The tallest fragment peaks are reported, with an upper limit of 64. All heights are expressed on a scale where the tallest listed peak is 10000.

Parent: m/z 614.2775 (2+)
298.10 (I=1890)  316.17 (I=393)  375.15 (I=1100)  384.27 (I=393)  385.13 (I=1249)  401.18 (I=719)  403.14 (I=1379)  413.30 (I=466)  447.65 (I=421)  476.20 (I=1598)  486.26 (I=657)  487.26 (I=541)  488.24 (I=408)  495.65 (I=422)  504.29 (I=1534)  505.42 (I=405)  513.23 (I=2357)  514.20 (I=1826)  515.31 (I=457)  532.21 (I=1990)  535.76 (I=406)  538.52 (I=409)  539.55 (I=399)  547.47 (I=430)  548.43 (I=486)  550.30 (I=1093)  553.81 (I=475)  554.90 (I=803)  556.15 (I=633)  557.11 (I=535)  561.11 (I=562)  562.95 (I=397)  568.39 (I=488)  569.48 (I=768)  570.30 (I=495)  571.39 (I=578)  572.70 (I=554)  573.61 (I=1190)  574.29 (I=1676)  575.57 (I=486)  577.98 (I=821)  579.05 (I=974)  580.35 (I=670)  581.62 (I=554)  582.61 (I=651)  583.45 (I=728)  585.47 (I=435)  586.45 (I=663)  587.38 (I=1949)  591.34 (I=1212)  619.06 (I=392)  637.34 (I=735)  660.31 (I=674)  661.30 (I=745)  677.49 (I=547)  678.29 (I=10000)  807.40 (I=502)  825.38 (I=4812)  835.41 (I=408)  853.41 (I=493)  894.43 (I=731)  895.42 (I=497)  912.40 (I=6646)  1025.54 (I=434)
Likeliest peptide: LFEC[Carbamidomethyl]KEC[Carbamidomethyl]NK
Certainty: likely, 70%
Precursor neutral mass: 1226.540 Da
Assigned peaks: 678.29 (y5); 807.40 (b6); 403.14 (y3-H2O); 532.21 (b4-H2O or y4-H2O); 550.30 (y4 or b4)

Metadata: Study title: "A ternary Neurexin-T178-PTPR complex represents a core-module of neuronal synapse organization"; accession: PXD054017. Organisms in this study: Mus musculus and Rattus norvegicus. The sample: material: brain membrane fraction; treatment: affinity purification with anti-TAFA1; method: Orbitrap Elite, CID top10. Proteins were digested with trypsin. The experiment used CID for fragmentation. Expect fragment mass errors of up to 0.5 m/z.